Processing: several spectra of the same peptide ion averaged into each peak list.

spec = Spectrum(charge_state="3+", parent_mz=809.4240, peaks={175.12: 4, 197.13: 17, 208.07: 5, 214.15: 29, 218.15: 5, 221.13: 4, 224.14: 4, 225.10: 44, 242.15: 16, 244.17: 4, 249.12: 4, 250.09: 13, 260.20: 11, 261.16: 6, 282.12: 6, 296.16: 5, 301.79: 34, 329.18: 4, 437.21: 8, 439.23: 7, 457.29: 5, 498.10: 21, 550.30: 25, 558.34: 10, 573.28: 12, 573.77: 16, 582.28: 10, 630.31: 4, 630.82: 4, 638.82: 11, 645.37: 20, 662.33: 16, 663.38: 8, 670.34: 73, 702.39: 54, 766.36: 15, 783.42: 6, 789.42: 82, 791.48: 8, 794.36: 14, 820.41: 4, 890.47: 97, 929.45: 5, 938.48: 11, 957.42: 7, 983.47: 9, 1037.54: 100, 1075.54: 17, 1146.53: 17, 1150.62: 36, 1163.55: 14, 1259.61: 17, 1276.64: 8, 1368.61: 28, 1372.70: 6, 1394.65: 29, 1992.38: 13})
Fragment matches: 244.17: y_2+ +PK; 457.29: y_4+ +GR; 558.34: y_5+ +T; 645.37: y_6+ +S; 702.39: y_7+ +G; 789.42: y_8+ +S; 890.47: y_9+ +T; 1037.54: y_10+ +F; 1150.62: y_11+ +I; 242.15: b_2+ +QL; 329.18: b_3+ +S; 1163.55: b_10+; 582.28: b_10++; 1276.64: b_11+ +I; 638.82: b_11++; 224.14: b_2-H2O+; 439.23: b_4-H2O+; 983.47: b_9-NH3+; 1146.53: b_10-NH3+; 573.28: b_10-H2O++; 573.77: b_10-NH3++; 1259.61: b_11-NH3+; 630.31: b_11-NH3++; 1372.70: b_12-NH3+; 214.15: a_2+; 221.13: FT-CO internal; 249.12: FT internal; 261.16: IF internal; 630.82: b_11-NH3++ iso1
Peptide call: QLSQPHHTAYIIFTSGSTGRPK, confident
Modified residues: none
Molecular formula: C108H168N32O32
Calculated mass: 2425.2502 Da
Matched intensity: 58%
Backbone bonds with an ion: 12 of 21
Protein match: Enterobactin synthase component F (entF, P11454)
Location: 590-611
Protein's organism: Escherichia coli

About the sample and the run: The biological material was derived from Escherichia coli. Peptide fragmentation: HCD.